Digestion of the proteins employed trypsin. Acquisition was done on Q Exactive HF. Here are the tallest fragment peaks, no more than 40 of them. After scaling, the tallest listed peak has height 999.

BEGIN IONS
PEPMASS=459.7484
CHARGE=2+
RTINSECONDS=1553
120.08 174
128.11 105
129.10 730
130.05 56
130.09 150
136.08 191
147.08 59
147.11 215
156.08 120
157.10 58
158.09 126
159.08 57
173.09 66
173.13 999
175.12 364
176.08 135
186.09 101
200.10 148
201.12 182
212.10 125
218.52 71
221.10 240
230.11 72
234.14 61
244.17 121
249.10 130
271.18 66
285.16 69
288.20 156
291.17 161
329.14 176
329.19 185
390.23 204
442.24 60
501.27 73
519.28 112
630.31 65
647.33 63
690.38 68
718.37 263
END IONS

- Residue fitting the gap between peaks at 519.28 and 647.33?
  The residue mass of glutamine (Q) is 128.06, which matches the gap of 128.05.

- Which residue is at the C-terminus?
  Lysine (K)

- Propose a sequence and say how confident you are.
  SIAQEVGSK
Confidence: 0.99
Not ruled out: none

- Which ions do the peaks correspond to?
  147.11 y1, 234.14 y2, 291.17 y3, 390.23 y4, 519.28 y5, 647.33 y6, 718.37 y7, 201.12 b2, 129.10 y1-H2O, 130.09 y1-NH3, 630.31 y6-NH3, 173.13 a2, 244.17 a3, 157.10 int VG, 200.10 int AQ, 329.14 int AQE

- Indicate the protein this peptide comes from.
  Probable beta-glucosidase btgE (btgE, A1DBG6, Neosartorya fischeri), residues 514 to 522; number of other genes with the same peptide: 2.